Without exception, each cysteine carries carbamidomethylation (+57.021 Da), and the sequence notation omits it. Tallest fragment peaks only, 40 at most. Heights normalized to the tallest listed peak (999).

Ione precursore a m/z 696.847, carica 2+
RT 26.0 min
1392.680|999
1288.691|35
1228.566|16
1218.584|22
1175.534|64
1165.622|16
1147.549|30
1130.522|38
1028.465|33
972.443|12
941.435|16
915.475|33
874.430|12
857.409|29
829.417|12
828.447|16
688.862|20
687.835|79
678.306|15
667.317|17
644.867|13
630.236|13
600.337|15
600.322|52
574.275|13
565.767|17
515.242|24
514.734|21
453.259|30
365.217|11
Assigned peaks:
* 365.217 = y3
* 453.259 = b4
* 514.734 = b9^2
* 600.322 = b5
* 687.835 = p-H2O^2
* 857.409 = b7
* 1028.465 = b9
* 1175.534 = b10
* 1228.566 = b11-H2O
* 1392.680 = p
Peptide candidates:
1) RPAQFPCNGFAK (good, 90%)
Mods: only the fixed ones; Calculated monoisotopic mass: 1391.6768 Da; Bond coverage: 5 of 11; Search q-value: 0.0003

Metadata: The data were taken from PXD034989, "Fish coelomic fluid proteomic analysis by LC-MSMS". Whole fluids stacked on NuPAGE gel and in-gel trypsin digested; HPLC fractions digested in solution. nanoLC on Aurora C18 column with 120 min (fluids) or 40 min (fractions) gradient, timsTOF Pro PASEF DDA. For digestion, trypsin was used. The peptides were measured on timsTOF Pro.